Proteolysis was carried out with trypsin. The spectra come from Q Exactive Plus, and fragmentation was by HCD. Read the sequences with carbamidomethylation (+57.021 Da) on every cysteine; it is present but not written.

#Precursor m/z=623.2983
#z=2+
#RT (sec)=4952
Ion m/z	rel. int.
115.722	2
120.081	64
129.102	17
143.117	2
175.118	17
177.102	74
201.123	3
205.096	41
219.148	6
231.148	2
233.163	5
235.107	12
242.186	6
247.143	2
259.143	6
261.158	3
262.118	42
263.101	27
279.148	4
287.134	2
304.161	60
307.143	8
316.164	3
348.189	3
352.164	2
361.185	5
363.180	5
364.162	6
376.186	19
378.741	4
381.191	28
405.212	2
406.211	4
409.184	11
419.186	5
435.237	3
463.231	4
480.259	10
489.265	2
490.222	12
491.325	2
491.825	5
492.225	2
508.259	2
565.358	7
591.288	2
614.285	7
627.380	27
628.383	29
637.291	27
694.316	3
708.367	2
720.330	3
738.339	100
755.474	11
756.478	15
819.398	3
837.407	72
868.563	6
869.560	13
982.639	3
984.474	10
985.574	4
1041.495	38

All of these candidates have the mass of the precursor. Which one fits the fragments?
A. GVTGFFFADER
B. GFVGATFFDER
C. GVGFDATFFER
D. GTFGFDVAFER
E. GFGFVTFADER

E, that is, GFGFVTFADER. Compare the matched b and y ions: 5 for A, 6 for B, 3 for C, 2 for D and 13 for E.

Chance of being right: 99%
Ion assignments:
175.118  y1 +R
304.161  y2 +E
419.186  y3 +D
490.222  y4 +A
637.291  y5 +F
738.339  y6 +T
837.407  y7 +V
984.474  y8 +F
1041.495  y9 +G
205.096  b2 +GF
262.118  b3 +G
409.184  b4 +F
508.259  b5 +V
287.134  y2-NH3
720.330  y6-H2O
819.398  y7-H2O
591.288  b6-H2O
177.102  a2
381.191  a4
480.259  a5
614.285  precursor-H2O²⁺
201.123  int(VT)
219.148  int(FV-CO)
247.143  int(FV)
348.189  int(FVT)
352.164  int(FGF)
405.212  int(GFVT)
120.081  imm. F
Likely co-fragmented peptide: DFLLKPELLR [z=2] - b2 263.101, b3 376.186, y5 627.380, y6 755.474, y7 868.563